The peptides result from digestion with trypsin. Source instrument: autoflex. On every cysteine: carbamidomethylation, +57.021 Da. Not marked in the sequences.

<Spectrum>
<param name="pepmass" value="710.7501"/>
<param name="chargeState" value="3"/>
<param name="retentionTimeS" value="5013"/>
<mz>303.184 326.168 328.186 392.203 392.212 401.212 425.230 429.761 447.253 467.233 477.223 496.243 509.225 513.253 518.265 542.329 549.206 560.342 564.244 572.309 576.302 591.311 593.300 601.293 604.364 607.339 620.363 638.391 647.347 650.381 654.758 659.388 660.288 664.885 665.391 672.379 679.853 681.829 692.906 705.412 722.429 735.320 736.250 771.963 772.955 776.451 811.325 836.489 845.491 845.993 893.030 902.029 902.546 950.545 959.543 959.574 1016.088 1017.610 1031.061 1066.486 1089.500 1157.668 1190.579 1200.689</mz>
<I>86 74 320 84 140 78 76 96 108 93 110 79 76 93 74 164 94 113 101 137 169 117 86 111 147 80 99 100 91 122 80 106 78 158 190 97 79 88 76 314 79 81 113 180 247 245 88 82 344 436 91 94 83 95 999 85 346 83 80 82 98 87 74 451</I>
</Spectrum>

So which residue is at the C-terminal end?
Lysine (K).

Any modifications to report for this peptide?
No, there is none to report.

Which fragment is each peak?
392.212 is y4; 604.364 is y6; 705.412 is y7; 776.451 is y8; 1200.689 is y12; 664.885 is y13^2; 771.963 is y15^2; 845.491 is y16^2; 902.029 is y17^2; 959.543 is y18^2; 1016.088 is y19^2; 328.186 is b3; 836.489 is y16-H2O^2; 893.030 is y17-H2O^2; 950.545 is y18-H2O^2; 326.168 is PLD internal; 665.391 is y13^2+i; 845.993 is y16^2+i

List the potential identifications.
1) VIDLFTIKPLDVATIVSSAK | high, 99%